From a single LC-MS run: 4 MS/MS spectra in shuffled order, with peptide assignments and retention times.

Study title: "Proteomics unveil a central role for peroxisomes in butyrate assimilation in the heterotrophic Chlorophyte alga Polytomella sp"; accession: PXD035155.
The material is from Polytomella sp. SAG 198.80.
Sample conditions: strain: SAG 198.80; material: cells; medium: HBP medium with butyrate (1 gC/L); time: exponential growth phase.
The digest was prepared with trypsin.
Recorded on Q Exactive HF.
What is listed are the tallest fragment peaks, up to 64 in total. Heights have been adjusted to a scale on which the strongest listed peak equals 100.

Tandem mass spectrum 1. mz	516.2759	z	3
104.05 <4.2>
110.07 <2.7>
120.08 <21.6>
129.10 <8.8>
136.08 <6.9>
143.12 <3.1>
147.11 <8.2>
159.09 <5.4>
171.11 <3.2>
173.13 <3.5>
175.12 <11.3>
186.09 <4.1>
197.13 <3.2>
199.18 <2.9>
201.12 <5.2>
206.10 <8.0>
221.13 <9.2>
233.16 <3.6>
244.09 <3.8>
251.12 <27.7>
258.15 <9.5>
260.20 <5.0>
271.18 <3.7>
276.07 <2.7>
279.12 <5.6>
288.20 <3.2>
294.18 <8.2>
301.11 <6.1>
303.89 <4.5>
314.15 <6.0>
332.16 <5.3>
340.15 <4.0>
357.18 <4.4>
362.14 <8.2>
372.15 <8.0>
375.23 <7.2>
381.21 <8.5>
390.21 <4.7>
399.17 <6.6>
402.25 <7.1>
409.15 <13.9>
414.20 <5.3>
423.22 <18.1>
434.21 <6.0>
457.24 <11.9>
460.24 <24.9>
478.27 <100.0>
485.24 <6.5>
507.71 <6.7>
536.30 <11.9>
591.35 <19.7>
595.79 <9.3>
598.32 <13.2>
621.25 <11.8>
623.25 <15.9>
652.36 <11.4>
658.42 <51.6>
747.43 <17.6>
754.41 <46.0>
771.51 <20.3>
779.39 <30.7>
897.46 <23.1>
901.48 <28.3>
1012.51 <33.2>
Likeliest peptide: AN(+0.98)GQILAVNEIFEK - good
Matched peaks: 147.11 y1 | 423.22 y3 | 536.30 y4 | 779.39 y6 | 652.36 y11++ | 244.09 b3 | 372.15 b4 | 485.24 b5 | 598.32 b6 | 129.10 y1-H2O | 258.15 y2-H2O | 120.08 imm(F)
RT: 44.4 min

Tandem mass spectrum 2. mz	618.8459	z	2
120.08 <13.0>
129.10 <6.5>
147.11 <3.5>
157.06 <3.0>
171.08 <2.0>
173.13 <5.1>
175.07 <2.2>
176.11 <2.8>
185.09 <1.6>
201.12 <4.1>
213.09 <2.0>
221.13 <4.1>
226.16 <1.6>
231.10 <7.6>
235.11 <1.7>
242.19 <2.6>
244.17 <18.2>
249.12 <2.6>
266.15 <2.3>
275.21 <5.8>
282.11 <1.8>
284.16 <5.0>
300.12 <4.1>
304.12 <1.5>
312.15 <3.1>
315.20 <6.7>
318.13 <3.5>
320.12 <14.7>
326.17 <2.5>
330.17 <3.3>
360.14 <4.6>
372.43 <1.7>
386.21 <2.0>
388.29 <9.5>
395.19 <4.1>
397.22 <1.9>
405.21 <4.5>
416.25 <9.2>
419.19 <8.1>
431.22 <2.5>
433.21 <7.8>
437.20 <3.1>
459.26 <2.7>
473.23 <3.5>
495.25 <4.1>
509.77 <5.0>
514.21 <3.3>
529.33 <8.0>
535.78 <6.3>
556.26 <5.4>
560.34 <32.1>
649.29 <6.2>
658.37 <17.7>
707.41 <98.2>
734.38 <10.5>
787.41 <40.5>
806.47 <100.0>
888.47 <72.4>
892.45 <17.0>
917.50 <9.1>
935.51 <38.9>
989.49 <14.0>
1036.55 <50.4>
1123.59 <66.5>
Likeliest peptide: LSTEVFGDLKK - firm
Matched peaks: 147.11 y1 | 275.21 y2 | 388.29 y3 | 560.34 y5 | 707.41 y6 | 806.47 y7 | 935.51 y8 | 1036.55 y9 | 1123.59 y10 | 201.12 b2 | 431.22 b4 | 734.38 b7 | 129.10 y1-H2O | 917.50 y8-H2O | 459.26 y8-H2O++ | 509.77 y9-H2O++ | 284.16 b3-H2O | 173.13 a2 | 213.09 internal TE-H2O | 231.10 internal TE | 242.19 internal LK | 300.12 internal STE-H2O | 312.15 internal TEV-H2O | 318.13 internal STE | 320.12 internal FGD | 330.17 internal TEV | 419.19 internal VFGD | 433.21 internal EVFG | 120.08 imm(F)
RT: 21.8 min

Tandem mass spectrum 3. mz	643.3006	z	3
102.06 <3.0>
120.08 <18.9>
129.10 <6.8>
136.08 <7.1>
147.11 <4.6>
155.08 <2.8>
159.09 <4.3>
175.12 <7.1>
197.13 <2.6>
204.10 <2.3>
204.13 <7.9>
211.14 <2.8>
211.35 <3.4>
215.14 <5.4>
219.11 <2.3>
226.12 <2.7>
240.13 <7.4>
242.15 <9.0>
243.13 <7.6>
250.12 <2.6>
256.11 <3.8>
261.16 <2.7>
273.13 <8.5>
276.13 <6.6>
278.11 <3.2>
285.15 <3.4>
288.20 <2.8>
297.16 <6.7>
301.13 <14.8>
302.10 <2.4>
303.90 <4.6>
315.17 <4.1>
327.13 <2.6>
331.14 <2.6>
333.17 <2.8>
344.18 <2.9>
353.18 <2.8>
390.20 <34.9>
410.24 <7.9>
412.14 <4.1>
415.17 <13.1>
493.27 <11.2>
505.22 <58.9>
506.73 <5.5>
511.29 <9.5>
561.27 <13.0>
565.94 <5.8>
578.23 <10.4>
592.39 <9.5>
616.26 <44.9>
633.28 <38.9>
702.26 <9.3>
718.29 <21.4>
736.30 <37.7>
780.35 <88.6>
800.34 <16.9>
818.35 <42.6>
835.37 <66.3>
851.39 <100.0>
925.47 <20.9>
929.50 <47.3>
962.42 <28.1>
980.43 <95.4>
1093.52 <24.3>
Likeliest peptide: NWNYTGVIEAFQN(+0.98)GEGK - firm
Matched peaks: 147.11 y1 | 204.13 y2 | 333.17 y3 | 390.20 y4 | 505.22 y5 | 633.28 y6 | 780.35 y7 | 851.39 y8 | 980.43 y9 | 1093.52 y10 | 301.13 b2 | 415.17 b3 | 578.23 b4 | 736.30 b6 | 835.37 b7 | 129.10 y1-H2O | 315.17 y3-H2O | 616.26 y6-NH3 | 962.42 y9-H2O | 718.29 b6-H2O | 818.35 b7-NH3 | 273.13 a2 | 215.14 internal IE-CO | 219.11 internal AF | 243.13 internal IE | 250.12 internal NY-CO | 276.13 internal FQ | 278.11 internal NY | 302.10 internal N(+0.98)GE | 102.06 imm(E) | 120.08 imm(F) | 136.08 imm(Y) | 159.09 imm(W)
RT: 48.7 min

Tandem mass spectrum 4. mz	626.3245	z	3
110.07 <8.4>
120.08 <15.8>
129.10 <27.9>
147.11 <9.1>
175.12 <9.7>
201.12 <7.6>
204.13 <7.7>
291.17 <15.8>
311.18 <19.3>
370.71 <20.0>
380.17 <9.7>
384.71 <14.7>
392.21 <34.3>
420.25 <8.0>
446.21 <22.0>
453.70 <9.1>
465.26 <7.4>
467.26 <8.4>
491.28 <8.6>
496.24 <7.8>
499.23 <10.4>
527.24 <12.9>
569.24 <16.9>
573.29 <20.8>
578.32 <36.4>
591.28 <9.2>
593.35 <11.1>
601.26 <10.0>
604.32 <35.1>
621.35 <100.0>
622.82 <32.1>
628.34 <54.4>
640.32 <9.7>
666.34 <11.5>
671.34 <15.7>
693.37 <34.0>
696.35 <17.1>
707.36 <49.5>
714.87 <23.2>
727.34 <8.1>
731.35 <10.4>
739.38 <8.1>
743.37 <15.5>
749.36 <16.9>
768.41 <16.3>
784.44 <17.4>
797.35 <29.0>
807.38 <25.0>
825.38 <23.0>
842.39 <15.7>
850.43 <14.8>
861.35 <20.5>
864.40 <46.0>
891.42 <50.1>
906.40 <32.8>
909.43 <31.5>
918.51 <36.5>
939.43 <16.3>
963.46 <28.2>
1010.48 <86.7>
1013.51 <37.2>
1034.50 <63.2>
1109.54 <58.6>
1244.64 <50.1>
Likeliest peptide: KLGANHFVTW(+15.99)ESVTSGK - good
Matched peaks: 147.11 y1 | 204.13 y2 | 291.17 y3 | 392.21 y4 | 491.28 y5 | 578.32 y6 | 707.36 y7 | 909.43 y8 | 1010.48 y9 | 1109.54 y10 | 621.35 b6 | 311.18 b6++ | 768.41 b7 | 384.71 b7++ | 743.37 b13++ | 129.10 y1-H2O | 891.42 y8-H2O | 446.21 y8-H2O++ | 467.26 b5-NH3 | 604.32 b6-NH3 | 593.35 a6 | 201.12 internal VT | 380.17 internal GANH | 110.07 imm(H) | 120.08 imm(F)
RT: 13.9 min